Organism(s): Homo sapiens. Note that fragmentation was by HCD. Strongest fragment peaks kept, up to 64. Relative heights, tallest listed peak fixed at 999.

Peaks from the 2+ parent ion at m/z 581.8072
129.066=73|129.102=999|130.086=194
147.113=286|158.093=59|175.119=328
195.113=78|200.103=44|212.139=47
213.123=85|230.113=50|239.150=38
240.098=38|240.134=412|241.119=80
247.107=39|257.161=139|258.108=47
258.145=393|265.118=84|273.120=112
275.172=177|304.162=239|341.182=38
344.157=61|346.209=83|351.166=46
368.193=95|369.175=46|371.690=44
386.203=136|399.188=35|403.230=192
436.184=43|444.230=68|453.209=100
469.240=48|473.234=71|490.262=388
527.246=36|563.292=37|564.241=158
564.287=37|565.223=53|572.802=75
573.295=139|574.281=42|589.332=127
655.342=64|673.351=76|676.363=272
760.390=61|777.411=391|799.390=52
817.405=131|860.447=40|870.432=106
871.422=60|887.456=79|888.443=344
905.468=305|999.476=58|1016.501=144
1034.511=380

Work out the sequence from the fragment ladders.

The precursor, m/z 581.8072 with charge state 2+, has neutral mass 1161.600 Da.

y-ion series, C-terminus onward, starting at 19.018 (water plus a proton):
y1 147.113: +128.095 = K
y2 275.172: +128.059 = Q
y3 346.209: +71.037 = A
y4 403.230: +57.021 = G
y5 490.262: +87.032 = S
y6 589.332: +99.070 = V
y7 676.363: +87.031 = S
y8 777.411: +101.048 = T
y9 905.468: +128.057 = Q
y10 1034.511: +129.043 = E
Step from the last y ion to MH+: 128.10 = K

The b ladder begins at 1.007 (a proton) and is read from the N-terminus:
b2 258.145: +257.138 = a gap, perhaps E + K, or R + T
b3 386.203: +128.058 = Q
b5 574.281: +188.078 = a gap, perhaps G + M, or S + T
b6 673.351: +99.070 = V
b7 760.390: +87.039 = S
b8 817.405: +57.015 = G
b9 888.443: +71.038 = A
b10 1016.501: +128.058 = Q
From the last b ion up to MH+ less water: 128.10 = K

The peptide comes out as KEQTSVSGAQK, calculated mass 1161.599 Da.

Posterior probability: 99%
Explained peaks:
129.10	y1-H2O
240.13	b2-H2O
258.15	b2
777.41	y8
490.26	y5
1034.51	y10
888.44	b9
905.47	y9
147.11	y1
676.36	y7
130.09	y1-NH3
403.23	y4
275.17	y2
1016.50	b10
257.16	y2-H2O
573.30	parent-NH3 2+
386.20	b3
817.41	b8
589.33	y6
870.43	b9-H2O
368.19	b3-H2O
346.21	y3
241.12	b2-NH3
887.46	y9-H2O
673.35	b6
572.80	parent-H2O 2+
129.07	internal GA
473.23	y5-NH3
444.23	y9-H2O 2+
655.34	b6-H2O
760.39	b7
344.16	internal SGAQ
871.42	b9-NH3
999.48	b10-NH3
799.39	b8-H2O
230.11	internal QT
469.24	b4-H2O
258.11	internal EQ
369.18	b3-NH3
200.10	internal AQ
371.69	b7-H2O 2+
574.28	b5
860.45	a9
240.10	internal EQ-H2O